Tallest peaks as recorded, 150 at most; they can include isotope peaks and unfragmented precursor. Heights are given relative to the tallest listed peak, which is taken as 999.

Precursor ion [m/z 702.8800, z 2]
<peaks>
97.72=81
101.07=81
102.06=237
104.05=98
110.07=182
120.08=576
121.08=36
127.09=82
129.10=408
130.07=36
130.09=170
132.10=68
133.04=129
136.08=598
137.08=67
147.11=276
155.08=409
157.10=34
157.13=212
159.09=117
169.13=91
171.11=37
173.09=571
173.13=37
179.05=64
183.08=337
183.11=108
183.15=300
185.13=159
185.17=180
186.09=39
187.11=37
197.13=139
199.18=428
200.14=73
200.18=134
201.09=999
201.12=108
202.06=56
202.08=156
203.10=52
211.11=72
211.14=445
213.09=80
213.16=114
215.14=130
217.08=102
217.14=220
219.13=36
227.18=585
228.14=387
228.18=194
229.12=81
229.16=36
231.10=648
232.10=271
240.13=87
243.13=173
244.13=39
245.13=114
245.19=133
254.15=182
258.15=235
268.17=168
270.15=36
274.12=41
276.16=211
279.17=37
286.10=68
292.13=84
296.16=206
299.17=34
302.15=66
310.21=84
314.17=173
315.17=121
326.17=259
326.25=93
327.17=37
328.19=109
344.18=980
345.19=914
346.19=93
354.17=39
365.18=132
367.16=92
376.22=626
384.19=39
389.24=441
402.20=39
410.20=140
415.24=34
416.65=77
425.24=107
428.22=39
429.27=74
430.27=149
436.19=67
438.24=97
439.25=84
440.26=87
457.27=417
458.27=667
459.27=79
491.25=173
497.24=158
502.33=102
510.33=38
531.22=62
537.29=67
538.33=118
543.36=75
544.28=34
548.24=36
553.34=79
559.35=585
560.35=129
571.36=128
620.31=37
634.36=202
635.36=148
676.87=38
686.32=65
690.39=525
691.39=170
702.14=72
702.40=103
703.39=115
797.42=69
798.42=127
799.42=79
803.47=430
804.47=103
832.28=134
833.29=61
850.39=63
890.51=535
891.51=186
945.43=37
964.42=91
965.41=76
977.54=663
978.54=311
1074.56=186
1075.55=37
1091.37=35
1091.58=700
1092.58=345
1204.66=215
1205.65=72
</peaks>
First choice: EALNSSLMGLLEK [0.99]
Modified residues: none; Chemical formula: C60H105N15O21S; Backbone bonds with an ion: 11 of 12; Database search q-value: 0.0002; Source protein: Rab GDP dissociation inhibitor (NEMVEDRAFT_v1g163393, A7RW44); Taxon: Nematostella vectensis; Observed mass: 1403.745 Da; Order taken from the database: E1-A2
Identified fragments:
147.11  y1
276.16  y2
389.24  y3
502.33  y4
559.35  y5
690.39  y6
803.47  y7
890.51  y8
977.54  y9
1091.58  y10
1204.66  y11
201.09  b2
314.17  b3
428.22  b4
129.10  y1-H2O
130.09  y1-NH3
258.15  y2-H2O
1074.56  y10-NH3
537.29  y10-H2O^2
183.08  b2-H2O
296.16  b3-H2O
410.20  b4-H2O
497.24  b5-H2O
102.06  a1
173.09  a2
299.17  ALN internal
302.15  LMG internal
315.17  LNS internal
402.20  LNSS internal
415.24  LMGL internal
104.05  imm(M)
560.35  y5 isotope
691.39  y6 isotope
891.51  y8 isotope
978.54  y9 isotope
1092.58  y10 isotope

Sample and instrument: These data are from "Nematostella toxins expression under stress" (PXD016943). Sampled organism(s): Nematostella vectensis. The sample: material: whole polyps (3 females pooled); strain: North Carolina population; treatment: control (20 °C, normal conditions). The protein sample was treated with trypsin for digestion. The mass spectrometer used was Q Exactive, with HCD as the fragmentation method.